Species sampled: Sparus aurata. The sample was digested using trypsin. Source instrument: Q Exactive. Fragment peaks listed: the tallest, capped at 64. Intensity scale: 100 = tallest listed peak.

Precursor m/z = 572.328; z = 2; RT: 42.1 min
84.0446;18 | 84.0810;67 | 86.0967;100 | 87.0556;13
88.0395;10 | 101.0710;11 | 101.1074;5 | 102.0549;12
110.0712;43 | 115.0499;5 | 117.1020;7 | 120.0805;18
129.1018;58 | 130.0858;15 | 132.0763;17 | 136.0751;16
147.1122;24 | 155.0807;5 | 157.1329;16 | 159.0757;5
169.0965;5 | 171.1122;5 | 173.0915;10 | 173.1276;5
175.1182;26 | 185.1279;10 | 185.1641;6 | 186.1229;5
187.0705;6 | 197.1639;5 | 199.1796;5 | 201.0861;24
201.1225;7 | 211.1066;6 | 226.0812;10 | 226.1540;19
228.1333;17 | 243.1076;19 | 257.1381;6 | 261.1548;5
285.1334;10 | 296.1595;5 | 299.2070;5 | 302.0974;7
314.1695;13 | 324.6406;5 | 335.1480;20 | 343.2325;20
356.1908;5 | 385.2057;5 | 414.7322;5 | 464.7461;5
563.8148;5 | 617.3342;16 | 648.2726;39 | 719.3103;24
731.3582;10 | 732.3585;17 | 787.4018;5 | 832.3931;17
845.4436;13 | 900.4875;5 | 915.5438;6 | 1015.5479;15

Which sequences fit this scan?
KGLIDGTNGLR
Confidence in the match: secure, 99%
Also possible: none found

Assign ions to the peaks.
84.08: Imm-K-NH3, 86.10: Imm-L/I, 87.06: Imm-N, 88.04: Imm-D, 101.11: a1, 169.10: b2-NH3, 175.12: y1, 186.12: b2, 299.21: b3, 563.81: p-NH3 2+, 617.33: y6, 732.36: y7, 845.44: y8, 1015.55: y10

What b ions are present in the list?
b2 and b3.